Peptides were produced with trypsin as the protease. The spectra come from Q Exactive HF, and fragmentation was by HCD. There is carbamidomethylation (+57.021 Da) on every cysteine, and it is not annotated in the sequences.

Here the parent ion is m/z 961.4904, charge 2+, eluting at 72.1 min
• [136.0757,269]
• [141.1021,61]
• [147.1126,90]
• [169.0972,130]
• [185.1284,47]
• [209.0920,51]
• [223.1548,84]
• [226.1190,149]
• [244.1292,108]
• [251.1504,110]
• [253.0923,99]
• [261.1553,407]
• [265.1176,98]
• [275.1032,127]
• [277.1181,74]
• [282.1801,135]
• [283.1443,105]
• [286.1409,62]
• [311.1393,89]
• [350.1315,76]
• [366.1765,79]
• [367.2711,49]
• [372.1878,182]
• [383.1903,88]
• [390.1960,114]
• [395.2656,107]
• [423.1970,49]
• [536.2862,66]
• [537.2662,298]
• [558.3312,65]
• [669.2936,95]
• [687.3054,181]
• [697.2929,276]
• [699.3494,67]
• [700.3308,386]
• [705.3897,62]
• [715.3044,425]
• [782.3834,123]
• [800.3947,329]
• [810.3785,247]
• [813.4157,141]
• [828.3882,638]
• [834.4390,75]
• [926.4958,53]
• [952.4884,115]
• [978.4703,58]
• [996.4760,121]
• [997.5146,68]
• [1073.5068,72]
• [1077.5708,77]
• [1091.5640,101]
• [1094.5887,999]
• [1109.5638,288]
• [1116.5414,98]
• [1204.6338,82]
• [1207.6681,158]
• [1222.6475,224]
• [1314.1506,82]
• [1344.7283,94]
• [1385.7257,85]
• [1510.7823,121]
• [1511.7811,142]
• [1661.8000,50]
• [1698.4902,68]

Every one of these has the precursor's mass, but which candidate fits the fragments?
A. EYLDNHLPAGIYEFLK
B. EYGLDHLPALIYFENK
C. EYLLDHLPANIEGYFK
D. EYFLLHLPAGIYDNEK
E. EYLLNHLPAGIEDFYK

(B)

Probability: 99%
Identified fragments: 136.0757 [imm(Y)], 141.1021 [internal PA-CO], 147.1126 [y1], 169.0972 [internal PA], 185.1284 [internal AL], 223.1548 [internal HL-CO], 244.1292 [y2-NH3], 251.1504 [internal HL], 253.0923 [internal DH], 261.1553 [y2], 265.1176 [a2], 275.1032 [b2-H2O], 277.1181 [internal FE], 282.1801 [internal LPA], 283.1443 [internal YF-CO], 286.1409 [internal GLD], 311.1393 [internal YF], 350.1315 [b3], 366.1765 [internal LDH], 372.1878 [y3-H2O], 390.1960 [y3], 395.2656 [internal LPAL], 423.1970 [internal GLDH], 537.2662 [y4], 558.3312 [internal PALIY], 687.3054 [a6], 697.2929 [b6-H2O], 700.3308 [y5], 715.3044 [b6], 800.3947 [a7], 810.3785 [b7-H2O], 813.4157 [y6], 828.3882 [b7], 926.4958 [y7], 952.4884 [precursor-H2O 2+], 978.4703 [b9-H2O], 996.4760 [b9], 1077.5708 [y9-NH3], 1094.5887 [y9], 1109.5638 [b10], 1204.6338 [b11-H2O], 1207.6681 [y10], 1222.6475 [b11], 1344.7283 [y11], 1661.8000 [b14]